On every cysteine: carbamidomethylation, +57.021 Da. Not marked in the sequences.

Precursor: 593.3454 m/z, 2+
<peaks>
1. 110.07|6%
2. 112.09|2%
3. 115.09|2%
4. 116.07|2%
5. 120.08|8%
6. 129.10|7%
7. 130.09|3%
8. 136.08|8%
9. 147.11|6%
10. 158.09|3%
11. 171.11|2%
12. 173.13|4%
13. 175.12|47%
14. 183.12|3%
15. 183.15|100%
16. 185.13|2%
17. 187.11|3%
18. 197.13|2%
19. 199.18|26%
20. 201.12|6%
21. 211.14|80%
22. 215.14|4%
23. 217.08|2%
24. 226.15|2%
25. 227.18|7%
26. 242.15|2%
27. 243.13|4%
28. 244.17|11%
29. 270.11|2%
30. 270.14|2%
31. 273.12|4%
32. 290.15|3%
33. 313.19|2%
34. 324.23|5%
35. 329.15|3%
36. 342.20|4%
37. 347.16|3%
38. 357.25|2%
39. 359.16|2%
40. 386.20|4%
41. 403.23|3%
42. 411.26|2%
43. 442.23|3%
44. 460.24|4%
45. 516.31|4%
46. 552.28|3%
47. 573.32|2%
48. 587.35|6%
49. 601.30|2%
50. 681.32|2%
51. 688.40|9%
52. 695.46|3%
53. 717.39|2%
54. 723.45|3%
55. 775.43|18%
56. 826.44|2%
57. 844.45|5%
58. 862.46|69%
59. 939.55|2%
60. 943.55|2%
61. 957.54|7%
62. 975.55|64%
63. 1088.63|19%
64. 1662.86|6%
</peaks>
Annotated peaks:
175.12	y1
290.15	y2
403.23	y3
516.31	y4
587.35	y5
688.40	y6
775.43	y7
862.46	y8
975.55	y9
1088.63	y10
211.14	b2
324.23	b3
411.26	b4
158.09	y1-NH3
273.12	y2-NH3
386.20	y3-NH3
844.45	y8-H2O
957.54	y9-H2O
183.15	a2
173.13	internal IS-CO
185.13	internal AL
199.18	internal LI-CO
201.12	internal IS
227.18	internal LI
342.20	internal LLD
347.16	internal SSTA
112.09	imm R-NH3
Best match: PLISSTALLDR (99%)
PTMs: none
Molecular formula: C52H92N14O17
Theoretical neutral mass: 1184.6765 Da
Precursor error: -0.2 ppm
Cleavages seen: 10 of 10
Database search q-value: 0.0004
Stretches of unproven order: none

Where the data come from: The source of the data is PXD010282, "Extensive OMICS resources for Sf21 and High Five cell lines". Species in the dataset: Spodoptera frugiperda and Trichoplusia ni. Conditions of this sample: strain: Sf21; material: cells; extract: tryptic peptides, high pH reversed-phase prefractionated; method: MaxQuant Andromeda peak list, HCD FTMS. The sample was digested using trypsin. Fragment m/z values are singly charged equivalents where a charge could be assigned, and as recorded otherwise.